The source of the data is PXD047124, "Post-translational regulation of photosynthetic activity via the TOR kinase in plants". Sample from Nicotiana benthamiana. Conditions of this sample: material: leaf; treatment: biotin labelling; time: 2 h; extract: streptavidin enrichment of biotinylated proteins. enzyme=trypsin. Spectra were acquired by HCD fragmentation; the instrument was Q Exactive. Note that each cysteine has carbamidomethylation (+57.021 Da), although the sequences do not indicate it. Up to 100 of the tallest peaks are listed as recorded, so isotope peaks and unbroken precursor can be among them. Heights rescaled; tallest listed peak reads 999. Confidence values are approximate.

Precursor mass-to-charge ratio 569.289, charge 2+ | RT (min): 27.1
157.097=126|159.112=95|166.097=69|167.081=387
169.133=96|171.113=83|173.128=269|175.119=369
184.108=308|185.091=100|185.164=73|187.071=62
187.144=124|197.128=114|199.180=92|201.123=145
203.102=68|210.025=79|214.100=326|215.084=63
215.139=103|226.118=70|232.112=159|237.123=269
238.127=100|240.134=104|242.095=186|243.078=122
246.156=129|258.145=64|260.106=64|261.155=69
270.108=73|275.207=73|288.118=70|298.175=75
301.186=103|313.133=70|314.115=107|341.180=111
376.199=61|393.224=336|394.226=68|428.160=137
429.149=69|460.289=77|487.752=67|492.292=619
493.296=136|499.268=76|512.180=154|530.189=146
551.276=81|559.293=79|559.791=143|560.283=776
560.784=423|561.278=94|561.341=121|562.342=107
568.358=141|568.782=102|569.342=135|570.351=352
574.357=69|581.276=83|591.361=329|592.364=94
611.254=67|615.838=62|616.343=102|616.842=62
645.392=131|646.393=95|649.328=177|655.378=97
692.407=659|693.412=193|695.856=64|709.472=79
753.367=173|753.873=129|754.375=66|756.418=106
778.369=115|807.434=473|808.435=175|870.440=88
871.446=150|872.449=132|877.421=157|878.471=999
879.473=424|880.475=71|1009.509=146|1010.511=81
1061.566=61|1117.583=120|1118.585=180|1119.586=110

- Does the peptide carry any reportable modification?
  No, there is none to report.

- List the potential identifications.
  QMADTVVFAR
Match probability: 0.99

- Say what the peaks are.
  173.13 TV-CO internal; 175.12 y1; 187.07 AD internal; 201.12 TV internal; 232.11 a2; 242.10 b2-H2O; 243.08 b2-NH3; 246.16 y2; 260.11 b2; 270.11 ADT-H2O internal; 288.12 ADT internal; 313.13 b3-H2O; 314.12 b3-NH3; 376.20 y3-NH3; 393.22 y3; 394.23 y3 13C; 428.16 b4-H2O; 492.29 y4; 493.30 y4 13C; 530.19 b5-NH3; 560.28 p-H2O(2+); 560.78 p-H2O(2+) 13C; 591.36 y5; 592.36 y5 13C; 692.41 y6; 693.41 y6 13C; 807.43 y7; 808.44 y7 13C; 878.47 y8; 879.47 y8 13C; 880.48 y8 13C2; 1009.51 y9; 1010.51 y9 13C

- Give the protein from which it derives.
  Thioredoxin-like protein CDSP32, chloroplastic (LOC104220822, A0A1U7VUN9, Nicotiana sylvestris), residues 228 to 237; the same sequence is also encoded elsewhere (other genes: 1).

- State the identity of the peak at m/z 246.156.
  Peak m/z 246.156 -> y2: the last 2 residues (AR), charge 1+.

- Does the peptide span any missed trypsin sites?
  The peptide contains none.